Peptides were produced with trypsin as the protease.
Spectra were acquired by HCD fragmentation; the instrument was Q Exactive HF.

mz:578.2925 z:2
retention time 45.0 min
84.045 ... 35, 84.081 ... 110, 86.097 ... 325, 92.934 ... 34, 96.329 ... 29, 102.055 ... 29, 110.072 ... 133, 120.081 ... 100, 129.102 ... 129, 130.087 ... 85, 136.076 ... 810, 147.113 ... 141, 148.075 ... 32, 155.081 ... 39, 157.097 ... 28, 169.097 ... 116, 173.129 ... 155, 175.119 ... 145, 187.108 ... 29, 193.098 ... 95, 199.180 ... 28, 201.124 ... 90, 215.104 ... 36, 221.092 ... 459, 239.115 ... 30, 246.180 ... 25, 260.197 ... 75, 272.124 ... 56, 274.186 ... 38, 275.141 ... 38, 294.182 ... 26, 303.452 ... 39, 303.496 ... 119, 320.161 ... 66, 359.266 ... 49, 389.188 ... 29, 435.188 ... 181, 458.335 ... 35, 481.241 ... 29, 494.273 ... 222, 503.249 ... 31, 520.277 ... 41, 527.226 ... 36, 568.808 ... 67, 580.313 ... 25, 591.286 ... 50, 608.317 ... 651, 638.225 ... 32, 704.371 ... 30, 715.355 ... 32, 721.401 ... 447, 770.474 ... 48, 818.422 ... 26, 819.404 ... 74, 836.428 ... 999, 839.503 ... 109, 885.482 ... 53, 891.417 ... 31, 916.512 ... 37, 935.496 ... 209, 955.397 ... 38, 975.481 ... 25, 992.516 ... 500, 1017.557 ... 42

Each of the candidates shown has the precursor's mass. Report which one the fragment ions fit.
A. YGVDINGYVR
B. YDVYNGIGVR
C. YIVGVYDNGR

YGVDINGYVR, candidate A.

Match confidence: very strong, 99%
Matched peaks: 175.119 is y1 | 274.186 is y2 | 494.273 is y4 | 608.317 is y5 | 721.401 is y6 | 836.428 is y7 | 935.496 is y8 | 992.516 is y9 | 221.092 is b2 | 320.161 is b3 | 435.188 is b4 | 591.286 is y5-NH3 | 704.371 is y6-NH3 | 818.422 is y7-H2O | 819.404 is y7-NH3 | 193.098 is a2 | 129.102 is int. GV-CO | 157.097 is int. GV | 187.108 is int. VD-CO | 215.104 is int. VD | 272.124 is int. GVD | 86.097 is immonium L/I | 136.076 is immonium Y